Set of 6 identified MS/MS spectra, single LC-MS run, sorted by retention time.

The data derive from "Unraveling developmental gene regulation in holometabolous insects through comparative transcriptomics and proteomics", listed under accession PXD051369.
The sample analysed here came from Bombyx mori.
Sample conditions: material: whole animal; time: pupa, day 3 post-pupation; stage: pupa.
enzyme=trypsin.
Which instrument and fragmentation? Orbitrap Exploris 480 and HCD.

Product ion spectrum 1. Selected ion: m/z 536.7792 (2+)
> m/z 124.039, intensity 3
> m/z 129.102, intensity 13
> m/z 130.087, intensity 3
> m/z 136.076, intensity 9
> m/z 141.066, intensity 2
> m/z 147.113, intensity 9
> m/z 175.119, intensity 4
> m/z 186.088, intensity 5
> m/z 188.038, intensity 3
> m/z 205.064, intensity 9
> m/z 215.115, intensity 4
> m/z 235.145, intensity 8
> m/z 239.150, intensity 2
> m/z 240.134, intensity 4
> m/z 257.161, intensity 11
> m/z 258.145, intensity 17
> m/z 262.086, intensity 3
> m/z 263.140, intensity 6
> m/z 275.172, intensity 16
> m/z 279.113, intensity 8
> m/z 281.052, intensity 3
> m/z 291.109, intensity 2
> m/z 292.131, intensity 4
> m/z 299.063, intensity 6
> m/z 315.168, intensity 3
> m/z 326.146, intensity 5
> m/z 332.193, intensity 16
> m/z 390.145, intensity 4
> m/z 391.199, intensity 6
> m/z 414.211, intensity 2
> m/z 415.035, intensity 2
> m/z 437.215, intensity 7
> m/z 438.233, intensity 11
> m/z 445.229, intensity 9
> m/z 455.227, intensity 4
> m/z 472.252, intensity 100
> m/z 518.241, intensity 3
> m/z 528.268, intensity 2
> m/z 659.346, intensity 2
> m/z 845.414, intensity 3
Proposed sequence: ARADELQNR
Confidence: strong, 90%
Not ruled out: none
Mods: none; Molecular formula: C42H73N17O16; Theoretical neutral mass: 1071.5421 Da; Precursor mass error: +1.6 ppm; Share of listed intensity explained: 4%; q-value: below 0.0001
Peak labels: {"y1": 175.119, "b4": 414.211, "prec-NH3 2+": 528.268, "y5": 659.346, "y7": 845.414}

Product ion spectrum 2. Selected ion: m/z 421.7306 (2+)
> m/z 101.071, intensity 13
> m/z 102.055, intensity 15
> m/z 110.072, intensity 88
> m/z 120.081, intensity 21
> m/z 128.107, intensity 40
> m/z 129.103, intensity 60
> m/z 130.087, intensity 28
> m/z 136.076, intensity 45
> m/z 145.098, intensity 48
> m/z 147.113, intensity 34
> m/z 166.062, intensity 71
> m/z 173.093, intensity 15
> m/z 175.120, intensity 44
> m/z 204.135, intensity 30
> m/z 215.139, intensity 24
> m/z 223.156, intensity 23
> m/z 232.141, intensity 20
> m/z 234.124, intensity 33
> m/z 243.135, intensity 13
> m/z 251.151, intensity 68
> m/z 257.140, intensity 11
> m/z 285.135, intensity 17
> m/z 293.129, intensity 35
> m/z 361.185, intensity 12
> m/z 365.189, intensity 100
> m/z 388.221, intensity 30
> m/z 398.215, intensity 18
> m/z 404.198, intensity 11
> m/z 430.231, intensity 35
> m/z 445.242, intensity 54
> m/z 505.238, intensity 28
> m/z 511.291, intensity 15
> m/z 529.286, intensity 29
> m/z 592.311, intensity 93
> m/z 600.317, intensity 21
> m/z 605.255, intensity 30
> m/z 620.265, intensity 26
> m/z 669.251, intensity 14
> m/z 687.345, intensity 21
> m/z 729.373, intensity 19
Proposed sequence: IHFGPSGK
Confidence: very strong, 99%
Not ruled out: none
Mods: none; Molecular formula: C39H59N11O10; Theoretical neutral mass: 841.4446 Da; Precursor mass error: +2.4 ppm; Share of listed intensity explained: 50%; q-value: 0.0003
Peak labels: {"Imm-H": 110.072, "Imm-F": 120.081, "y1-H2O": 129.103, "y1-NH3": 130.087, "y1": 147.113, "y2": 204.135, "a2": 223.156, "b2": 251.151, "internal HF-CO": 257.140, "internal HF": 285.135, "y7 2+": 365.189, "y4": 388.221, "y5": 445.242, "y6": 592.311, "y7": 729.373}

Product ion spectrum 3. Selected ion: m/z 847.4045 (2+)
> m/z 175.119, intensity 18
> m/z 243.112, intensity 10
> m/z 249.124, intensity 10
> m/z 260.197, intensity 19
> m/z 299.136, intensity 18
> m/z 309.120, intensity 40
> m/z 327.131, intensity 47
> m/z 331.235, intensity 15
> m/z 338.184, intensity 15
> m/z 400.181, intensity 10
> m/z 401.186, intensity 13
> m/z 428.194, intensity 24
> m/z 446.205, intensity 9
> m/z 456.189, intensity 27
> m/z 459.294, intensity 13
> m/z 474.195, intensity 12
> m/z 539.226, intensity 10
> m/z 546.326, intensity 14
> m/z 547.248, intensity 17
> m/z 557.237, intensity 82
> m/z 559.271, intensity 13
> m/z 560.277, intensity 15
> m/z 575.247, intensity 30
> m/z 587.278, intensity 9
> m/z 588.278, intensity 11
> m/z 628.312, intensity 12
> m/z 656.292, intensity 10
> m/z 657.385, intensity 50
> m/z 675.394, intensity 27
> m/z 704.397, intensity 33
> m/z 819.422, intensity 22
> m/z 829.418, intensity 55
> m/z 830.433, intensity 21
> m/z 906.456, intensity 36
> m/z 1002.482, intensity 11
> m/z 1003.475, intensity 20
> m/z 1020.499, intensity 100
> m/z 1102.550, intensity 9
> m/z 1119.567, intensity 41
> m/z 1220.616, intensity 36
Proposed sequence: [-17.0265]-QAGSFTVNSDGTSGAALK
Confidence: very strong, 99%
Not ruled out: none
Mods: cyclisation to pyroglutamate on the N-terminus; Molecular formula: C71H112N20O28; Theoretical neutral mass: 1692.7955 Da; Precursor mass error: -0.6 ppm; Share of listed intensity explained: 65%; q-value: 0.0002
Peak labels: {"internal FT": 249.124, "y2": 260.197, "a4": 299.136, "b4-H2O": 309.120, "b4": 327.131, "y3": 331.235, "a5": 446.205, "b5-H2O": 456.189, "y5": 459.294, "b5": 474.195, "y6": 546.326, "b6-H2O": 557.237, "b6": 575.247, "y8": 704.397, "y9": 819.422, "y10": 906.456, "y11-H2O": 1002.482, "y11-NH3": 1003.475, "y11": 1020.499, "y12-NH3": 1102.550, "y12": 1119.567, "y13": 1220.616}

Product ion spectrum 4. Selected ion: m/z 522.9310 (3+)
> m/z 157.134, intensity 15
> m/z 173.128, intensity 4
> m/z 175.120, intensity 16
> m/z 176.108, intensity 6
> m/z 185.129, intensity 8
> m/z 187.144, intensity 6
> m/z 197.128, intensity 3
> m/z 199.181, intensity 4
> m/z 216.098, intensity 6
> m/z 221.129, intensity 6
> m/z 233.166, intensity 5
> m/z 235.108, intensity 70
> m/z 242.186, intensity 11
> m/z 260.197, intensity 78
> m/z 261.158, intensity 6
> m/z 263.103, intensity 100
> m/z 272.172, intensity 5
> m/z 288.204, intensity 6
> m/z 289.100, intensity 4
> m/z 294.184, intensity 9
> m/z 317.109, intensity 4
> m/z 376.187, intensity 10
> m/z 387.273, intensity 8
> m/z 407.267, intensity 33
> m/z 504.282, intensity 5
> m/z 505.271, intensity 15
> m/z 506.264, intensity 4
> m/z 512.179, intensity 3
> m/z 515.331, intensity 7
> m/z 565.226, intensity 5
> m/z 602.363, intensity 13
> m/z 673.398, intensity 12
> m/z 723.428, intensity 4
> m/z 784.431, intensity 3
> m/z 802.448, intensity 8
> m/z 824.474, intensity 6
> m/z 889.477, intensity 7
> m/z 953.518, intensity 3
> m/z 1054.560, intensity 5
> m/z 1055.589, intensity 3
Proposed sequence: FTSNDLSEASQVLR
Confidence: very strong, 99%
Not ruled out: none
Mods: none; Molecular formula: C66H107N19O25; Theoretical neutral mass: 1565.7686 Da; Precursor mass error: +1.7 ppm; Share of listed intensity explained: 17%; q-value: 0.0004
Peak labels: {"y1": 175.120, "a2": 221.129, "y2": 288.204, "y3": 387.273, "y4": 515.331, "b5": 565.226, "y5": 602.363, "y6": 673.398, "y7-H2O": 784.431, "y7": 802.448, "y8": 889.477}

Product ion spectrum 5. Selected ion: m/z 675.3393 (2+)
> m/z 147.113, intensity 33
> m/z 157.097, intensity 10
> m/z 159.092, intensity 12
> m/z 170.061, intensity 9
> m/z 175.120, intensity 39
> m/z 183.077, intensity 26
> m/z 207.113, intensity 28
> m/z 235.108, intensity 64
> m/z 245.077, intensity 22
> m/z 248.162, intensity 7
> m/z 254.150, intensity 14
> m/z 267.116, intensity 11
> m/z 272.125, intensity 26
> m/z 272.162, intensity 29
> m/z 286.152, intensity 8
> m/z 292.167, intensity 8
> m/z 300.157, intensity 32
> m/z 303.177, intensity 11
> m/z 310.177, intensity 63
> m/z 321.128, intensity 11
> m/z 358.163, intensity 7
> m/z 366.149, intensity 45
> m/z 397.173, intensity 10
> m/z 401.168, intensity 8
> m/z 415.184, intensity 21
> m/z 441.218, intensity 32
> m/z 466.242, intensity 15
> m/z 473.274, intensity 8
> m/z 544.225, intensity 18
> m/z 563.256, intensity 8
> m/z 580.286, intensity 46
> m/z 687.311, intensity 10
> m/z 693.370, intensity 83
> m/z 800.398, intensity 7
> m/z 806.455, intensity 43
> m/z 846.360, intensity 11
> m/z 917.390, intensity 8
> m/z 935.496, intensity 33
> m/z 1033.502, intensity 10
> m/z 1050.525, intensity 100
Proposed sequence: [+42.0106]-TGVDEILNYQR
Confidence: very strong, 99%
Not ruled out: none
Mods: acetylation on the N-terminus; Molecular formula: C58H92N16O21; Theoretical neutral mass: 1348.6623 Da; Precursor mass error: +1.3 ppm; Share of listed intensity explained: 61%; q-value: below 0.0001
Peak labels: {"internal GV": 157.097, "y1": 175.120, "b2-H2O": 183.077, "internal DE": 245.077, "internal GVD": 272.125, "a3": 272.162, "y2-NH3": 286.152, "b3": 300.157, "y2": 303.177, "internal DEI": 358.163, "b4-H2O": 397.173, "internal GVDE": 401.168, "b4": 415.184, "y3": 466.242, "b5": 544.225, "y4-NH3": 563.256, "y4": 580.286, "y5": 693.370, "y6": 806.455, "y7": 935.496, "y8-NH3": 1033.502, "y8": 1050.525}

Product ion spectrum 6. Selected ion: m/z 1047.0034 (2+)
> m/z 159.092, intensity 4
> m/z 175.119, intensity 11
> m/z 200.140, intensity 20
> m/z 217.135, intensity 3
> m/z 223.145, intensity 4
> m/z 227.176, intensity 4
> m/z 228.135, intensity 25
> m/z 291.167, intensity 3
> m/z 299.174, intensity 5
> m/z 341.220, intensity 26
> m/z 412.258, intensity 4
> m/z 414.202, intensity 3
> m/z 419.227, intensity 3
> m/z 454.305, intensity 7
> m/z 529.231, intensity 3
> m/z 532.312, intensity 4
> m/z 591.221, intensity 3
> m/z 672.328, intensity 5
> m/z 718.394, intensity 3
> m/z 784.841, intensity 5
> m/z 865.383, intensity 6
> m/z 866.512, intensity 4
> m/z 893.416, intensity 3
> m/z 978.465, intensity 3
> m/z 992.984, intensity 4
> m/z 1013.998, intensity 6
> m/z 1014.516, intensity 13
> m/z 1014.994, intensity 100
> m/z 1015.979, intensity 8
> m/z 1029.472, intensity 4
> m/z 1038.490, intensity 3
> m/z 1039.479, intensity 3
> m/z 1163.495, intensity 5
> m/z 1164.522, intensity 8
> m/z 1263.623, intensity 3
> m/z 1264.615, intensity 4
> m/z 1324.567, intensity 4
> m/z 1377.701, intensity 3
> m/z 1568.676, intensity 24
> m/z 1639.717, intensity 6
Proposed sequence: NILLAPFC[+57.0215]GEISC[+57.0215]EDNIK
Confidence: strong, 90%
Not ruled out: none
Mods: carbamidomethylation on C8 and carbamidomethylation on C13; Molecular formula: C90H145N23O30S2; Theoretical neutral mass: 2091.9969 Da; Precursor mass error: -2.2 ppm; Share of listed intensity explained: 38%; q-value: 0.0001
Peak labels: {"a2": 200.140, "b2": 228.135, "b3": 341.220, "b4": 454.305, "y13 2+": 784.841, "y7": 865.383, "y8": 978.465, "prec-NH3 2+": 1038.490, "y10": 1164.522, "y11": 1324.567, "y13": 1568.676, "y14": 1639.717}